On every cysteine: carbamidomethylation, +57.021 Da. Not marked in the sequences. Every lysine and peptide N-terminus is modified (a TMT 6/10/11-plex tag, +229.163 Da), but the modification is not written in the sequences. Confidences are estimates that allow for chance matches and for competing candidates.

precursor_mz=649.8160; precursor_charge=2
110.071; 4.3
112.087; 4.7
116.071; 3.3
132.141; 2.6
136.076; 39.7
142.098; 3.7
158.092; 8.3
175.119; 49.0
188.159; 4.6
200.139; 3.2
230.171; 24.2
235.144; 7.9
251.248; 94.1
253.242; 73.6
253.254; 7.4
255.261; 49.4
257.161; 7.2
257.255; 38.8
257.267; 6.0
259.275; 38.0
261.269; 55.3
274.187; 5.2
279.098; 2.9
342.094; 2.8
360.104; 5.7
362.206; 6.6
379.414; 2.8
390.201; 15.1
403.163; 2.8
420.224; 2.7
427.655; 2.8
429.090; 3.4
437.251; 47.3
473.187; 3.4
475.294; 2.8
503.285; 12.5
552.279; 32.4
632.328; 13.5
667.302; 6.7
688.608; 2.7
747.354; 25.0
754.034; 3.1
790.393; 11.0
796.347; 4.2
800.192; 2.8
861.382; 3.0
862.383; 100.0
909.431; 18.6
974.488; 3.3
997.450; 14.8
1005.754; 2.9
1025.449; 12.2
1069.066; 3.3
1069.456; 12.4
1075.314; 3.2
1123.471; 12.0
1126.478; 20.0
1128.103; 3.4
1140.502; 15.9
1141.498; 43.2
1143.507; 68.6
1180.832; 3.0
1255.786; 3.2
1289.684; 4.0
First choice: CLEDDYVR (secure)
Modified residues: only the fixed ones
Elemental formula: C52[13C]4H88N13[15N]O19S
Theoretical neutral mass: 1297.6175 Da
Mass error: -0.1 ppm
Share of listed intensity explained: 43%
Backbone bonds with an ion: 7 of 7
Order not fixed by the main ion series: none
Ions assigned: 175.119 -> y1, 274.187 -> y2, 437.251 -> y3, 552.279 -> y4, 667.302 -> y5, 796.347 -> y6, 909.431 -> y7, 390.201 -> b1, 503.285 -> b2, 632.328 -> b3, 747.354 -> b4, 862.383 -> b5, 1025.449 -> b6, 158.092 -> y1-NH3, 257.161 -> y2-NH3, 420.224 -> y3-NH3, 362.206 -> a1, 475.294 -> a2, 997.450 -> a6, 342.094 -> internal EDD-H2O, 360.104 -> internal EDD, 473.187 -> internal LEDD, 112.087 -> immonium R-NH3, 136.076 -> immonium Y, 230.171 -> tag ion

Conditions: Taxonomy: Mytilus galloprovincialis. Recorded for this sample: run type: fraction series; material: gills; mixed conditions: control, solvent control (acetone) and TDCPP 10 µg/L at 7 and 28 days; extract: high pH reversed-phase peptide fraction; fraction: fraction 1. The peptides come from proteins digested with trypsin. The peptides were measured on LTQ Orbitrap Elite.